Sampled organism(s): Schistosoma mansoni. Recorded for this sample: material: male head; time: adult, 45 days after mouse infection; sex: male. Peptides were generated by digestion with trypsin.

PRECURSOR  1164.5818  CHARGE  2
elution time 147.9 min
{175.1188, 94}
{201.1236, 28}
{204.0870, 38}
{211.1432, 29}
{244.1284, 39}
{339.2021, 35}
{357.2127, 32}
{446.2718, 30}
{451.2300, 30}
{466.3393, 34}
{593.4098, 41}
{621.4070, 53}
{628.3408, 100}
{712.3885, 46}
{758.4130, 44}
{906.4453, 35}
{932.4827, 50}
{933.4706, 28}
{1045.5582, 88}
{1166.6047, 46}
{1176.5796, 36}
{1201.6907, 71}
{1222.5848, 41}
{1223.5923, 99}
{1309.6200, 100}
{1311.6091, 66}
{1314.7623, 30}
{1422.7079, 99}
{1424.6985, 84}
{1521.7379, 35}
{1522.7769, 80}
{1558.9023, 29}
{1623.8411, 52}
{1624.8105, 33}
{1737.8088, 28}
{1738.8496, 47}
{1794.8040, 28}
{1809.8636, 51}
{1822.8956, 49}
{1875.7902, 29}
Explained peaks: 175.1188 -> y_1, 244.1284 -> b_2, 339.2021 -> b_3-H2O, 357.2127 -> b_3, 628.3408 -> y_6, 1222.5848 -> y_12, 1309.6200 -> y_13, 1422.7079 -> b_14
Ranking:
1. KDLYAN(+0.98)TVLSGGTTMFPGIADR (prob. 60%)
2. KDLYANTVLSGGTTMFPGIADR via the M+1 peak (prob. 20%)
3. other (prob. 20%)
Deamidation and a 13C precursor both add about 1 Da.
Precursor neutral mass: 2327.149 Da